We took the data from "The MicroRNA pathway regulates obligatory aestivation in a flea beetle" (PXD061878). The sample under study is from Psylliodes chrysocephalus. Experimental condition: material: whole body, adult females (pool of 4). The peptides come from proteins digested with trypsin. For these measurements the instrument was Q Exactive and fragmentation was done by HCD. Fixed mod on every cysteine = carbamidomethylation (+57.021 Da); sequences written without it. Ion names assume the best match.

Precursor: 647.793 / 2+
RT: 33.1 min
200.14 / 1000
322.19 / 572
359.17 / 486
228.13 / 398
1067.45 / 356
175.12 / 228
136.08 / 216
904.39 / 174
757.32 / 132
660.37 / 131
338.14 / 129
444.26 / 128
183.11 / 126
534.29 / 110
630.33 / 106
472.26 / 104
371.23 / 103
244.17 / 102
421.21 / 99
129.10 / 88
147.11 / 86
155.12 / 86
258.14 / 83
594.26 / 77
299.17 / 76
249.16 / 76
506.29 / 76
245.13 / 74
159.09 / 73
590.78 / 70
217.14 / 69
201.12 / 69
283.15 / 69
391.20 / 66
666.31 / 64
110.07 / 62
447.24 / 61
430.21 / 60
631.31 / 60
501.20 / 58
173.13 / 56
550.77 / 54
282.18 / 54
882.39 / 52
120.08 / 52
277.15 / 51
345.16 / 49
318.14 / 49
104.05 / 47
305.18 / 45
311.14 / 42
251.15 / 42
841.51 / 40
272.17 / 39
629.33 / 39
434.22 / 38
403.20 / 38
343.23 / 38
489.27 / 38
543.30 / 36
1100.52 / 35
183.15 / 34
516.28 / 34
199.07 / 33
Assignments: y_1 +K = 147.11 | y_3 +SA = 305.18 | y_4 +E = 434.22 | y_5 +C = 594.26 | y_6 +Y = 757.32 | y_7 +F = 904.39 | y_8 +Y = 1067.45 | b_2 +NI = 228.13 | b_3 +Y = 391.20 | y_1-18 = 129.10 | y_2-17 = 201.12 | a_2 = 200.14 | Imm-F = 120.08 | Imm-Y = 136.08
Assignment: NIYFYCESAK
Confidence: high, 99%
PTMs: only the fixed ones
Chemical formula: C59H83N13O18S
Calculated monoisotopic mass: 1293.5700 Da
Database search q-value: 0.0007
Protein: Winged helix-turn-helix domain-containing protein (PSYICH_LOCUS12359, A0A9P0GDE2)
Position in protein: 376-385
Species: Psylliodes chrysocephalus